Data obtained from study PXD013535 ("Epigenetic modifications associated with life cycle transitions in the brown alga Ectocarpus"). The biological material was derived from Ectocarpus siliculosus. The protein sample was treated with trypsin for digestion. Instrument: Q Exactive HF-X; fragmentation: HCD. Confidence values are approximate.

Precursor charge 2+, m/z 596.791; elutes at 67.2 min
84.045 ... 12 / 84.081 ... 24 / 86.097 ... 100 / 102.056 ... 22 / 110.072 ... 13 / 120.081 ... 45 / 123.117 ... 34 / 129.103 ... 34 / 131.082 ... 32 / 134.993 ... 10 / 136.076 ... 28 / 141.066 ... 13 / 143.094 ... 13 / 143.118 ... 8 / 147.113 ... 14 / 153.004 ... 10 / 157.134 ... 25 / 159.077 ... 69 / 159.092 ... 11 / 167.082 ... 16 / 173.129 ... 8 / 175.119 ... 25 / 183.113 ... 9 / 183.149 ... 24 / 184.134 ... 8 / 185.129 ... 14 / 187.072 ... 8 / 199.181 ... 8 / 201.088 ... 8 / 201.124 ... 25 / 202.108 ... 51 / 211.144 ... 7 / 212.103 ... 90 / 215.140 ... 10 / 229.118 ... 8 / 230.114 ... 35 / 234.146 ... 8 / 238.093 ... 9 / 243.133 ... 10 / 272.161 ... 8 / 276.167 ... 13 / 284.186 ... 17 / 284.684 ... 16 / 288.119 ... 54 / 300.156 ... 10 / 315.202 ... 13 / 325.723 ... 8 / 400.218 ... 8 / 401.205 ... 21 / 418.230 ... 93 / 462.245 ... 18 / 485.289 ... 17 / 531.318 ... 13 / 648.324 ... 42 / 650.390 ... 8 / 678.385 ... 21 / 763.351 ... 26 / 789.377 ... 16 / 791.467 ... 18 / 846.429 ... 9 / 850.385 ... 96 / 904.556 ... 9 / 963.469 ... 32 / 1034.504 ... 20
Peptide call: ASALSDWWTR (0.99)
Modifications: none | Molecular formula: C54H77N15O16 | Bond coverage: 8 of 9 | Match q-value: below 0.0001 | Source protein: NAD(P)-binding domain-containing protein (Esi_0087_0047, D7G863) | Observed mass: 1191.567 Da | Order not fixed by the main ion series: A1-S2
Assigned peaks:
84.045 ... 12 "?" / 84.081 ... 24 "?" / 86.097 ... 100 "L/I immonium" / 102.056 ... 22 "?" / 110.072 ... 13 "?" / 120.081 ... 45 "?" / 123.117 ... 34 "?" / 129.103 ... 34 "?" / 131.082 ... 32 "a2" / 134.993 ... 10 "?" / 136.076 ... 28 "?" / 141.066 ... 13 "b2-H2O" / 143.094 ... 13 "?" / 143.118 ... 8 "?" / 147.113 ... 14 "?" / 153.004 ... 10 "?" / 157.134 ... 25 "internal AL-CO" / 159.077 ... 69 "b2" / 159.092 ... 11 "W immonium" / 167.082 ... 16 "?" / 173.129 ... 8 "internal LS-CO" / 175.119 ... 25 "y1" / 183.113 ... 9 "internal LS-H2O" / 183.149 ... 24 "?" / 184.134 ... 8 "?" / 185.129 ... 14 "internal AL" / 187.072 ... 8 "?" / 199.181 ... 8 "?" / 201.088 ... 8 "?" / 201.124 ... 25 "internal LS" / 202.108 ... 51 "?" / 211.144 ... 7 "?" / 212.103 ... 90 "b3-H2O" / 215.140 ... 10 "?" / 229.118 ... 8 "?" / 230.114 ... 35 "b3" / 234.146 ... 8 "?" / 238.093 ... 9 "?" / 243.133 ... 10 "?" / 272.161 ... 8 "internal SAL" / 276.167 ... 13 "y2" / 284.186 ... 17 "?" / 284.684 ... 16 "?" / 288.119 ... 54 "?" / 300.156 ... 10 "?" / 315.202 ... 13 "?" / 325.723 ... 8 "?" / 400.218 ... 8 "?" / 401.205 ... 21 "?" / 418.230 ... 93 "?" / 462.245 ... 18 "y3" / 485.289 ... 17 "?" / 531.318 ... 13 "?" / 648.324 ... 42 "y4" / 650.390 ... 8 "?" / 678.385 ... 21 "?" / 763.351 ... 26 "y5" / 789.377 ... 16 "?" / 791.467 ... 18 "?" / 846.429 ... 9 "?" / 850.385 ... 96 "y6" / 904.556 ... 9 "?" / 963.469 ... 32 "y7" / 1034.504 ... 20 "y8"
Another precursor seems to contribute: TGELLFIPSSK/2 at m/z 596.33, with y1 147.113, y2 234.146, b3 288.119, b4 401.205, y4 418.230, y5 531.318, y6 678.385, y7 791.467, y8 904.556